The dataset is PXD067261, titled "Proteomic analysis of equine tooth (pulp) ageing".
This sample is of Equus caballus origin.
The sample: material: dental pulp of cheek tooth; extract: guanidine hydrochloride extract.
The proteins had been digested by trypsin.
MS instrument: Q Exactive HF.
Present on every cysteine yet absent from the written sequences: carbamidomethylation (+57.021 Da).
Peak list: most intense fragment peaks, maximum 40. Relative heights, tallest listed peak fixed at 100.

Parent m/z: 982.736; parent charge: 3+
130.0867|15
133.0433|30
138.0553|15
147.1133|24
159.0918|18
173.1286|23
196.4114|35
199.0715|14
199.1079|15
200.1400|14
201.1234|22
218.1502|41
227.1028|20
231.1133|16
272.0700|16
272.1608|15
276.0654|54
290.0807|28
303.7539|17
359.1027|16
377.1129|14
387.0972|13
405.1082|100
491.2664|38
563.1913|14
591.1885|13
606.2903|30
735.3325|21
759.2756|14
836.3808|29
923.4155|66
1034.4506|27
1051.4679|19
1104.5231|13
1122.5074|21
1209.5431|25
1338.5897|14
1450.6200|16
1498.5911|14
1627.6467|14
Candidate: CDEWSVNSGGNIECESAQSTEDCIAK
Reliability: 99%
PTMs: only the fixed ones; Formula: C116H180N34O50S3; Theoretical neutral mass: 2945.1750 Da; Intensity explained: 76%; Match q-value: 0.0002; Stretches of unproven order: C1-D2, S5-I12, E13-C14, C23-I24
Peak annotations:
y1 +K: 147.1133
y2 +A: 218.1502
y4 +CI: 491.2664
y5 +D: 606.2903
y6 +E: 735.3325
y7 +T: 836.3808
y8 +S: 923.4155
y9 +Q: 1051.4679
y10 +A: 1122.5074
y11 +S: 1209.5431
y12 +E: 1338.5897
y14 +EC: 1627.6467
b2 +CD: 276.0654
b3 +E: 405.1082
b4 +W: 591.1885
y1-17: 130.0867
y2-18: 200.1400
y2-17: 201.1234
y9-17: 1034.4506
b3-18: 387.0972
b6-18: 759.2756
a1: 133.0433
a3: 377.1129
a4: 563.1913
int. EC-18: 272.0700
int. EC: 290.0807
Imm-W: 159.0918